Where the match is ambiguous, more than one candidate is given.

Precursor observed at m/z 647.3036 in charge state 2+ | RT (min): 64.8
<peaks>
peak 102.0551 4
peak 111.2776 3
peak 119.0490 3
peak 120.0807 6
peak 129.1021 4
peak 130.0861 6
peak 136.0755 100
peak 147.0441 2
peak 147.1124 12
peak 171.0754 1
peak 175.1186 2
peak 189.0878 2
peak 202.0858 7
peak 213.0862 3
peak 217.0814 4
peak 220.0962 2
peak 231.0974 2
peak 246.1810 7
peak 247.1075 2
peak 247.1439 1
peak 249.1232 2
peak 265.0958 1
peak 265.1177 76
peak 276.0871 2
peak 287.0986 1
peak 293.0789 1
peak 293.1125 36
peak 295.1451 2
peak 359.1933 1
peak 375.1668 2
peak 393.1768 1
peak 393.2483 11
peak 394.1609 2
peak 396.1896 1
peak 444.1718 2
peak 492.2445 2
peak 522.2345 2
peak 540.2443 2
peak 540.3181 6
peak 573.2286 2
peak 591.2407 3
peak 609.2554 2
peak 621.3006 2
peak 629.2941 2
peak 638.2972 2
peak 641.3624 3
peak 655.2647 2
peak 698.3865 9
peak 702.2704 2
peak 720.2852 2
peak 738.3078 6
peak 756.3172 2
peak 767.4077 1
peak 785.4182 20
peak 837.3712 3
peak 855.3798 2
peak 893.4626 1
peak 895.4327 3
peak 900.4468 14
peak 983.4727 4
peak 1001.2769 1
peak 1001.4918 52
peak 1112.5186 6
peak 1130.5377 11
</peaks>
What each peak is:
Y immonium: 136.0755
a2: 265.1177
y9: 1001.4918
b2: 293.1125
y7: 785.4182
y8: 900.4468
y1: 147.1124
y10: 1130.5377
y3: 393.2483
y6: 698.3865
y2: 246.1810
F immonium: 120.0807
y10-18: 1112.5186
y4: 540.3181
y1-17: 130.0861
y1-18: 129.1021
int(TD): 217.0814
y9-18: 983.4727
E immonium: 102.0551
int(ET-18): 213.0862
y5: 641.3624
y9-18(2+): 492.2445
b3: 394.1609
parent-18(2+): 638.2972
int(TF): 249.1232
int(FF): 295.1451
int(ET): 231.0974
int(TD-28): 189.0878
int(SGTF): 393.1768
y7-18: 767.4077
int(FV): 247.1439
int(TFF): 396.1896
Match: YETDSGTFFVK
Reliability: very high
Mods: none | Calculated monoisotopic mass: 1292.5925 Da | Precursor mass error: +0.1 ppm | Matched intensity: 86% | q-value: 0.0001 | Organism: Marchantia polymorpha

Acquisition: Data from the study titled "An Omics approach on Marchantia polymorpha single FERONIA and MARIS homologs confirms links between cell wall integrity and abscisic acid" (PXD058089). The sample comes from Marchantia polymorpha. Experimental condition: run type: fraction series; material: thallus with rhizoids; pooled conditions: Tak-1, Tak-2, Mpfer-1, Mpmri-1; extract: strong cation exchange fractionation; fraction: SCX fraction 5. The protease here was trypsin. Instrument and fragmentation method: Q Exactive Plus, HCD.